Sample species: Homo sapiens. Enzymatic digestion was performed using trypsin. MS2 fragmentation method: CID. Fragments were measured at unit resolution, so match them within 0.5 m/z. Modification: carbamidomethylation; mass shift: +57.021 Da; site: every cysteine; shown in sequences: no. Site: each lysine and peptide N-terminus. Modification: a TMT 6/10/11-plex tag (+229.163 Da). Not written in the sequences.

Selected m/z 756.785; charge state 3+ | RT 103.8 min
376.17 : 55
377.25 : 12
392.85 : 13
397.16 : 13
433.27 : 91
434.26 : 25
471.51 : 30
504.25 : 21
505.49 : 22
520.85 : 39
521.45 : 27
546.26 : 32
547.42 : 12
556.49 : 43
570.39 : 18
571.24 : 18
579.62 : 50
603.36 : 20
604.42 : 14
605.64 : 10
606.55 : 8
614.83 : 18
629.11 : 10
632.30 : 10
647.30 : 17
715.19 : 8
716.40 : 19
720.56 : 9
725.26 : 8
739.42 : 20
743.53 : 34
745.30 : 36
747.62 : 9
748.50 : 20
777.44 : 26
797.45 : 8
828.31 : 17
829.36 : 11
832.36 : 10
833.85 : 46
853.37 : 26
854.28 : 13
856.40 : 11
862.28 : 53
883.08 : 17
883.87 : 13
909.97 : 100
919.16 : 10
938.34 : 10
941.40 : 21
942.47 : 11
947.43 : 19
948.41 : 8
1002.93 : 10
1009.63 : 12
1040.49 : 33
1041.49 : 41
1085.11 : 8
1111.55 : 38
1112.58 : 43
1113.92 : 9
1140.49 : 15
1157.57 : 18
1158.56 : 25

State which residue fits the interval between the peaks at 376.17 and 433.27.
The residue matching the gap of 57.10 is glycine (G), residue mass 57.02.

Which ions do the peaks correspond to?
y1 +K: 376.17
y2 +G: 433.27
y3 +L: 546.26
y4 +T: 647.30
y6 +AN: 832.36
y7 +D: 947.43
y9 +PL: 1157.57
y9^2: 579.62
y10^2 +A: 614.83
y13^2 +LLV: 777.44
y14^2 +L: 833.85
b5: 828.31
b6 +L: 941.40
b7 +V: 1040.49
b8 +A: 1111.55
b8^2: 556.49
b14^2: 862.28
b12-H2O^2: 745.30
y1+i: 377.25
y2+i: 434.26
y3+i: 547.42
b5+i: 829.36
b6+i: 942.47
y7+i: 948.41

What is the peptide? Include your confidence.
WADLLLVAPLDANTLGK
Assignment confidence: 99%
Other contenders: none found

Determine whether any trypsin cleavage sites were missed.
None were missed.

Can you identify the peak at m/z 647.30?
Ion y4 is the peak at m/z 647.30: the last 4 residues (TLGK), charge 1+.

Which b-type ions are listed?
b5, b6, b7, b8 and b14.

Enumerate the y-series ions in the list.
y1, y2, y3, y4, y6, y7, y9, y10, y13 and y14.